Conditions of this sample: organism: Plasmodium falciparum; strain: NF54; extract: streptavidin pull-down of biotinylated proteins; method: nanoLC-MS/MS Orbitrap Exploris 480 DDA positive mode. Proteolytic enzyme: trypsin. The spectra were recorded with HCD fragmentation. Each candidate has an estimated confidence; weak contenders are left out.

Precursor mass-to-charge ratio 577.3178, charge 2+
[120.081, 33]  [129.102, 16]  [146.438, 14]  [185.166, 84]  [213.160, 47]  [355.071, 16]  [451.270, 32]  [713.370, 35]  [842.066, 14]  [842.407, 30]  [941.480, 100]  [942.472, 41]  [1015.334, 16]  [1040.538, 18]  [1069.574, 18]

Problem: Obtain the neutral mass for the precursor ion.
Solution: The value is 1152.621 Da, the product of (m/z − 1.00728) and 2.

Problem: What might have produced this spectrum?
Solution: IVVEFDYIR
ID confidence: 99%

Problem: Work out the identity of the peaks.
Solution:
  120.081 immonium F
  185.166 a2
  213.160 b2
  451.270 y3
  713.370 y5
  842.407 y6
  941.480 y7
  1040.538 y8

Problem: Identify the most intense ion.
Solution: Assignment for m/z 941.480: y7, i.e. the last 7 residues (VEFDYIR), charge 1+.